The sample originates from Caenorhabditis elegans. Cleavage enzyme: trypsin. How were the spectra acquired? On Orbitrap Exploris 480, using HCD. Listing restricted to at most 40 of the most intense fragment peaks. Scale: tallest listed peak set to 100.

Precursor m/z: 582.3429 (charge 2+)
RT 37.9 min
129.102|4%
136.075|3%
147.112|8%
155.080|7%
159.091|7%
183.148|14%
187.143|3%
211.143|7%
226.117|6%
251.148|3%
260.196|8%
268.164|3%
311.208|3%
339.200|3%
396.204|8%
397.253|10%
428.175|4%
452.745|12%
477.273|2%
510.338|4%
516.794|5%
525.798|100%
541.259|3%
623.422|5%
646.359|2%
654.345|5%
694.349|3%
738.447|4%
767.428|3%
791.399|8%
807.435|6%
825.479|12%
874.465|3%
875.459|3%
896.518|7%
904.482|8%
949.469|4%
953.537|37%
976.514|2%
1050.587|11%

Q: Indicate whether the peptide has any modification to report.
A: No, none to report.

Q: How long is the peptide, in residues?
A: 11 residues in total.

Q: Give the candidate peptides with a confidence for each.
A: LPGASDIIHIK - 99%

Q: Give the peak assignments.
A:
147.112 → y1
260.196 → y2
397.253 → y3
510.338 → y4
623.422 → y5
738.447 → y6
825.479 → y7
896.518 → y8
953.537 → y9
477.273 → y9^2
1050.587 → y10
525.798 → y10^2
211.143 → b2
268.164 → b3
339.200 → b4
541.259 → b6
654.345 → b7
767.428 → b8
904.482 → b9
452.745 → b9^2
129.102 → y1-H2O
516.794 → y10-H2O^2
183.148 → a2
311.208 → a4
155.080 → int. PG
226.117 → int. PGA
251.148 → int. IH
428.175 → int. PGASD

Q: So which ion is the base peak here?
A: What appears at m/z 525.798 is y10^2, namely the last 10 residues (PGASDIIHIK), charge 2+.

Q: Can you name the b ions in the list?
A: b2, b3, b4, b6, b7, b8 and b9.

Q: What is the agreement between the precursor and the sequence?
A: Computed m/z 582.3428, giving +0.2 ppm error.

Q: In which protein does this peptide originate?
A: Small ribosomal subunit protein eS4 (rps-4, Q9N3X2), residues 200 to 210.